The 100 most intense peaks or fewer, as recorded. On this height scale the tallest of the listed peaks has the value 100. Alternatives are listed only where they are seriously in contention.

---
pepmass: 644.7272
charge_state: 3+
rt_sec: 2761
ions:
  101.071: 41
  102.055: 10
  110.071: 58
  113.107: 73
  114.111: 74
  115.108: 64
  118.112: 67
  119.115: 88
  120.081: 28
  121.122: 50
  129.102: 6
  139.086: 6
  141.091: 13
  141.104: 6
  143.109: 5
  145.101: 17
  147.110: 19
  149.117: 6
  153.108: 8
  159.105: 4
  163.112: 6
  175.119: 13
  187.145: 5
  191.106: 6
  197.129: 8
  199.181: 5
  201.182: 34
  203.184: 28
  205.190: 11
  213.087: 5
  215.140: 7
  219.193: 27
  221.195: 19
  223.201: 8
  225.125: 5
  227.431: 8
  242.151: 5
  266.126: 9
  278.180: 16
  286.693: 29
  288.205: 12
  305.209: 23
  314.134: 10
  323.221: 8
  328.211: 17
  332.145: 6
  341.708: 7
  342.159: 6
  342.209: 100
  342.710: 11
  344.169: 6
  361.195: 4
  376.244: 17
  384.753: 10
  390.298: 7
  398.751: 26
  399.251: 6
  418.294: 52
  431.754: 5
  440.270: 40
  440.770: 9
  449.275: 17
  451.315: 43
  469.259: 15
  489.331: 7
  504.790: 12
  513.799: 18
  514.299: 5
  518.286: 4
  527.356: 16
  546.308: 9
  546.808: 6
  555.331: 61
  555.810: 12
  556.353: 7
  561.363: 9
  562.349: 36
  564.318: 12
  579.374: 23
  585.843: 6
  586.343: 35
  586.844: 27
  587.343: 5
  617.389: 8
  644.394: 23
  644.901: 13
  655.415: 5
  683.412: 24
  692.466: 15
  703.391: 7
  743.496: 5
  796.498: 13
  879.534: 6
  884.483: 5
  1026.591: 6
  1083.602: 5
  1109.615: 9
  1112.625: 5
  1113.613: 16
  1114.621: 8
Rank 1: [iTRAQ8plex]-LHQLTETLIQK[iTRAQ8plex]
Certainty: 0.99
Precursor error: -3.5 ppm
Matched intensity: 62%
Bond coverage: 10 of 10
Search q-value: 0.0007
Measured neutral mass: 1931.160 Da
Residues the ladder does not order: none
Explained peaks:
m/z 342.209: b3^2+
m/z 119.115: reporter
m/z 114.111: reporter
m/z 113.107: reporter
m/z 118.112: reporter
m/z 115.108: reporter
m/z 110.071: imm H
m/z 418.294: b1
m/z 121.122: reporter
m/z 451.315: y1
m/z 101.071: imm Q
m/z 440.270: b5-H2O^2+
m/z 562.349: y2-NH3
m/z 398.751: b4^2+
m/z 683.412: b3
m/z 305.209: cleaved tag
m/z 579.374: y2
m/z 513.799: b6^2+
m/z 449.275: b5^2+
m/z 278.180: b2^2+
m/z 527.356: a2
m/z 692.466: y3
m/z 796.498: b4
m/z 555.810: b7-NH3^2+
m/z 564.318: b7^2+
m/z 504.790: b6-H2O^2+
m/z 342.710: b3^2+ iso1
m/z 314.134: int. TET-H2O
m/z 102.055: imm E
m/z 1109.615: b7-H2O
m/z 440.770: b5-H2O^2+ iso1
m/z 561.363: y2-H2O
m/z 266.126: int. HQ
m/z 197.129: int. LT-H2O
m/z 215.140: int. LT
m/z 390.298: a1
m/z 879.534: b5-H2O
m/z 332.145: int. TET
m/z 1026.591: b6
m/z 399.251: b4^2+ iso1
m/z 187.145: int. LT-CO
m/z 655.415: a3
m/z 242.151: int. QL
m/z 514.299: b6^2+ iso1

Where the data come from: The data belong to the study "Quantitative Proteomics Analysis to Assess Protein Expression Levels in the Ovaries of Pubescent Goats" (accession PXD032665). The sample was prepared from Capra hircus. The sample: strain: Anhui white goat; material: ovary; itraq mix: prepubertal and pubertal ovaries. Proteins were subjected to digestion with trypsin. Recorded on Q Exactive HF.